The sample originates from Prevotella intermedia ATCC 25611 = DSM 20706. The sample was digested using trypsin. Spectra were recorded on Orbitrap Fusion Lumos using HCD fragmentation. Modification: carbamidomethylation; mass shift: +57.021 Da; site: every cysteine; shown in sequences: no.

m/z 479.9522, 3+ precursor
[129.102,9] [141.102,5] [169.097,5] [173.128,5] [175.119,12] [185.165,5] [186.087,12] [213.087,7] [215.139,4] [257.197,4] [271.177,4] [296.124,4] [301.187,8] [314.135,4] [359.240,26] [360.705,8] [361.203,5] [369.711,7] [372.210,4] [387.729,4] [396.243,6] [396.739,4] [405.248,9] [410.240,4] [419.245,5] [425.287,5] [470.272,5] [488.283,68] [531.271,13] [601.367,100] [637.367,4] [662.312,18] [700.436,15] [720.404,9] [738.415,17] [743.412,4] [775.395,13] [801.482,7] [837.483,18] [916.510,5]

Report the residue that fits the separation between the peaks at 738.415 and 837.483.
Gap of 99.068 observed, consistent with residue mass 99.068 for valine (V).

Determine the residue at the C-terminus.
R (arginine).

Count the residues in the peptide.
13 residues long.

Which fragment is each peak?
{"y1": 175.119, "y3": 359.240, "y4": 488.283, "y5": 601.367, "y5++": 301.187, "y6": 700.436, "y7": 801.482, "y8": 916.510, "b2": 257.197, "b2++": 129.102, "b4": 425.287, "b6": 637.367, "b7": 738.415, "b7++": 369.711, "b8": 837.483, "b8++": 419.245, "y2-NH3": 271.177, "y4-H2O": 470.272, "b7-H2O": 720.404, "b7-H2O++": 360.705, "b8-H2O++": 410.240, "internal PA-CO": 141.102, "internal PA": 169.097, "internal PD": 213.087, "internal PDT-H2O": 296.124, "internal PDT": 314.135}

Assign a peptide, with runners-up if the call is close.
KKPAPDTVIEALR
ID confidence: 99%

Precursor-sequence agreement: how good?
Taking 479.9523 as the calculated m/z, the error equals -0.2 ppm.

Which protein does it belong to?
phosphoglycolate phosphatase (D2S45_09600, A0A424Z5H9), residues 142 to 154; number of other genes with the same peptide: 13.

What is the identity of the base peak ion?
mz=601.367; ion=y5; description=the last 5 residues (IEALR), charge 1+